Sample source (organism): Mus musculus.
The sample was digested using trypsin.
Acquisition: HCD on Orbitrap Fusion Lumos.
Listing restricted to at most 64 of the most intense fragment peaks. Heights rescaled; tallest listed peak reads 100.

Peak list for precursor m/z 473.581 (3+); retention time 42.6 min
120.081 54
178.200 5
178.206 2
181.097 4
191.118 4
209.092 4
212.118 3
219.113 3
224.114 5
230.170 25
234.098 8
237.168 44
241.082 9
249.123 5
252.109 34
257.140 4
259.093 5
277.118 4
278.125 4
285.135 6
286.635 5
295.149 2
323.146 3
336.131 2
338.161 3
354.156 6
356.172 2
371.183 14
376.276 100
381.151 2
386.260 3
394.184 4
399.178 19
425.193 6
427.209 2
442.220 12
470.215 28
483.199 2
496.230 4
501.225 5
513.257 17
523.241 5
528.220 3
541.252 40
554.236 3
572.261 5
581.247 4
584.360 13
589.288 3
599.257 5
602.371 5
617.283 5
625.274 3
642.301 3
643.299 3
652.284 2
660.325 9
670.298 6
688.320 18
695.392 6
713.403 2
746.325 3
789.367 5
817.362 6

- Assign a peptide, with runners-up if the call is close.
  GGHFAAFEEPK(tmt) [99%]

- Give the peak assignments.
  120.08 -> imm(F) | 191.12 -> internal FA-CO | 219.11 -> internal FA | 224.11 -> a3 | 230.17 -> whole tag | 234.10 -> b3-H2O | 237.17 -> y2 2+ | 241.08 -> internal EE-H2O | 249.12 -> internal FE-CO | 252.11 -> b3 | 257.14 -> internal HF-CO | 259.09 -> internal EE | 277.12 -> internal FE | 285.14 -> internal HF | 356.17 -> internal HFA | 371.18 -> a4 | 376.28 -> y1 | 399.18 -> b4 | 427.21 -> internal HFAA | 442.22 -> a5 | 470.22 -> b5 | 513.26 -> a6 | 523.24 -> b6-H2O | 541.25 -> b6 | 584.36 -> y3-H2O | 602.37 -> y3 | 660.33 -> a7 | 688.32 -> b7 | 713.40 -> y4-H2O | 789.37 -> a8 | 817.36 -> b8

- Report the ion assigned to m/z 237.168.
  That's y2 2+ at m/z 237.168, in other words the last 2 residues (PK), charge 2+.

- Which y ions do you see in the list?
  y1, y2 and y3.

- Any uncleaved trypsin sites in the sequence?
  Missed sites: 0.

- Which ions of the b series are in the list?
  b3, b4, b5, b6, b7 and b8.